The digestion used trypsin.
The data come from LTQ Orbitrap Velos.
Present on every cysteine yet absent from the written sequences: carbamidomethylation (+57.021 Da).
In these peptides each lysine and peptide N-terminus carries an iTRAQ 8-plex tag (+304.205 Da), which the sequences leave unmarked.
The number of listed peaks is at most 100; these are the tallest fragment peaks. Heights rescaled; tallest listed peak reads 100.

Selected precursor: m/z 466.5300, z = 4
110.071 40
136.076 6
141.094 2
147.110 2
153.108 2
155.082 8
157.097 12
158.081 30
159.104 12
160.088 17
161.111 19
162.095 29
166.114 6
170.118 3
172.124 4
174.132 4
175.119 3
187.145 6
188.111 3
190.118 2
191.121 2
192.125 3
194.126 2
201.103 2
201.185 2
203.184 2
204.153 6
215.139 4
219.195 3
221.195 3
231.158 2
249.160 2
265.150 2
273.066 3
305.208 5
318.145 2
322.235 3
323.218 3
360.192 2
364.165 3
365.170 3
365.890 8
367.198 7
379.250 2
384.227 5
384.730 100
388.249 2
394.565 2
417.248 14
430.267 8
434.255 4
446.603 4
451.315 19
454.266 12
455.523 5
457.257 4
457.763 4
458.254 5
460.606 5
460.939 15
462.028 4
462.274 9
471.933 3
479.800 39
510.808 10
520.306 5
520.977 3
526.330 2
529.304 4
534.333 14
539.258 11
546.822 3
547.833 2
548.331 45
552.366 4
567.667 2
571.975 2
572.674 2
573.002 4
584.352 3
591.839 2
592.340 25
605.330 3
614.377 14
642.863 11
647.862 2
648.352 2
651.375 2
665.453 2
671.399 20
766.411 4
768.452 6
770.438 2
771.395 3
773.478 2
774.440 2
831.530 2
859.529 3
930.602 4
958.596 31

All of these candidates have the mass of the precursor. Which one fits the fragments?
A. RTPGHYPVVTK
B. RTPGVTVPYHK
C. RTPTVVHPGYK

C; RTPTVVHPGYK.

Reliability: very strong, 99%
Peak identities:
384.730	y4++
548.331	b7++
110.071	Imm-H
479.800	b6++
958.596	b6
671.399	y3
451.315	y1
614.377	y2
417.248	b9+++
642.863	y9-NH3++
462.274	parent-NH3++++
430.267	b5++
365.890	b7+++
155.082	int. PG
768.452	y4
136.076	Imm-Y
462.028	parent-H2O++++
930.602	a6
859.529	b5
231.158	b1++
651.375	y9++
318.145	int. PGY
831.530	a5